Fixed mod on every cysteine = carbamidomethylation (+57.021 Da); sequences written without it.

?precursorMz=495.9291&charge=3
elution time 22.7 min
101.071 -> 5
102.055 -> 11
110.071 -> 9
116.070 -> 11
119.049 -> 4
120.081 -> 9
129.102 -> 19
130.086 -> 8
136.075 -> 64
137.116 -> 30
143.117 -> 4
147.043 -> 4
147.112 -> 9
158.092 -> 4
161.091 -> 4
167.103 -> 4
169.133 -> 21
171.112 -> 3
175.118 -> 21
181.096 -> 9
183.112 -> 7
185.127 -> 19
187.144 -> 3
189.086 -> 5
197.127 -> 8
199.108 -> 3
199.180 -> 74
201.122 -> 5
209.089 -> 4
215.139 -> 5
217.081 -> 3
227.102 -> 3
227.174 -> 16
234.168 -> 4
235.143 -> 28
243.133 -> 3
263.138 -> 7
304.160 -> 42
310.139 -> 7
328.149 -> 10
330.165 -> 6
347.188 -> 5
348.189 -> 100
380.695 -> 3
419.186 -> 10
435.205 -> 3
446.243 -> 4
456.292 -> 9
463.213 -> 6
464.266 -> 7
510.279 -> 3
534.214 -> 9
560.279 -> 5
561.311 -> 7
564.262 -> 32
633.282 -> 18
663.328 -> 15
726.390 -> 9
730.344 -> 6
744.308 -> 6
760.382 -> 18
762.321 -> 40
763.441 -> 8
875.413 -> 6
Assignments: 348.189 (y2), 136.075 (Y immonium), 564.262 (y4), 235.143 (a2), 185.127 (y1), 760.382 (y6), 663.328 (y5), 102.055 (E immonium), 328.149 (int PTE), 726.390 (b6), 263.138 (b2), 310.139 (int PTE-H2O), 463.213 (y3), 380.695 (y6++)
Proposed sequence: YVK[Label:13C(6)15N(2)]PTEPVTDYR[Label:13C(6)15N(4)]
How sure: 99%
Molecular formula: C55[13C]12H102N10[15N]6O21; Mass error: +1.7 ppm; Intensity explained: 39%; Source protein: RNA exonuclease 4 (REXO4, Q9GZR2); Location: 279-290; Organism: Homo sapiens; Observed mass: 1484.765 Da; Order not shown by the fragments: Y1-V2, K3-E6

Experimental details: The specimen is from Homo sapiens. Sample conditions: strain: HEK293T; material: nuclear extract pull-down; extract: mononucleosome pull-down, in-gel digest; bait: H2AK119ub1 mononucleosome and unmodified H2A mononucleosome mixed. Digestion protease: trypsin. Instrument: Q Exactive; fragmentation: HCD.